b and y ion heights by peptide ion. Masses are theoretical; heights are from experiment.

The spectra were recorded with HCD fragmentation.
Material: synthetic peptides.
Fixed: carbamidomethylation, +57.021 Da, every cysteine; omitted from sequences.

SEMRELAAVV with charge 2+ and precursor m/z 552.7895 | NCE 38
118.086  22 y1
217.082  4 b2
217.155  15 y2
373.679  2 b6++
409.197  2 b7++
504.223  7 b4
633.266  11 b5
746.350  16 b6
817.387  57 b7
888.424  100 b8
987.493  8 b9

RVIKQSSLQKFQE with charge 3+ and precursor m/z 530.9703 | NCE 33
148.060  43 y1
249.182  2 b4++
256.177  13 b2
276.119  19 y2
313.211  40 b5++
356.727  29 b6++
369.261  100 b3
396.716  3 y6++
400.243  9 b7++
423.187  10 y3
456.785  10 b8++
497.356  80 b4
520.814  69 b9++
547.777  1 y9++
551.282  30 y4
584.862  43 b10++
611.825  1 y10++
625.414  14 b5
658.396  34 b11++
679.341  23 y5
712.446  4 b6
722.425  13 b12++
792.425  15 y6
799.478  3 b7
879.457  9 y7
912.562  6 b8
966.489  14 y8
1040.621  6 b9

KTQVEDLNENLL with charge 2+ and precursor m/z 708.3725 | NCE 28
132.102  8 y1
230.150  6 b2
245.186  45 y2
351.177  2 b6++
358.208  13 b3
359.229  6 y3
407.719  2 b7++
457.277  37 b4
464.740  13 b8++
488.271  2 y4
529.262  52 b9++
586.283  52 b10++
602.314  3 y5
642.825  100 b11++
701.346  29 b6
814.430  45 b7
928.473  45 b8
1057.516  53 b9
1058.536  17 y9
1171.559  84 b10
1284.643  6 b11

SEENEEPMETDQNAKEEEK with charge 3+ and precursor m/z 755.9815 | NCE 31
147.113  6 y1
217.082  42 b2
276.155  7 y2
346.124  11 b3
405.198  6 y3
460.167  4 b4
488.241  2 y8++
534.241  7 y4
545.754  1 y9++
589.210  7 b5
596.278  5 y10++
660.799  6 y11++
662.336  7 y5
718.253  2 b6
726.320  7 y12++
733.373  7 y6
774.846  100 y13++
839.367  13 y14++
847.416  5 y7
903.889  7 y15++
960.910  10 y16++
975.474  5 y8
1025.431  11 y17++
1090.501  4 y9
1191.549  8 y10
1320.591  4 y11
1548.685  3 y13

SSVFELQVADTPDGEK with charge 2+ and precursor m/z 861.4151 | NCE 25
147.113  7 y1
175.071  3 b2
274.140  15 b3
333.177  9 y3
421.208  10 b4
448.204  2 y4
545.257  39 y5
550.251  21 b5
586.793  2 y11++
646.304  30 y6
663.335  17 b6
724.849  10 y13++
761.331  33 y7
774.383  4 y14++
791.393  15 b7
832.368  100 y8
890.462  20 b8
931.437  71 y9
961.499  6 b9
1059.495  59 y10
1076.526  3 b10
1172.579  54 y11
1177.573  5 b11
1301.622  30 y12
1448.690  21 y13

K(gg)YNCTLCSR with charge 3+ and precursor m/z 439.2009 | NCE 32
136.074  6 Y immonium
175.119  11 y1
211.594  3 y3++
260.629  2 b3++
262.151  15 y2
268.136  3 y4++
340.645  1 b4++
406.208  13 b2
422.182  100 y3
520.251  17 b3
535.266  68 y4
636.313  23 y5
680.282  6 b4
781.330  5 b5
796.344  5 y6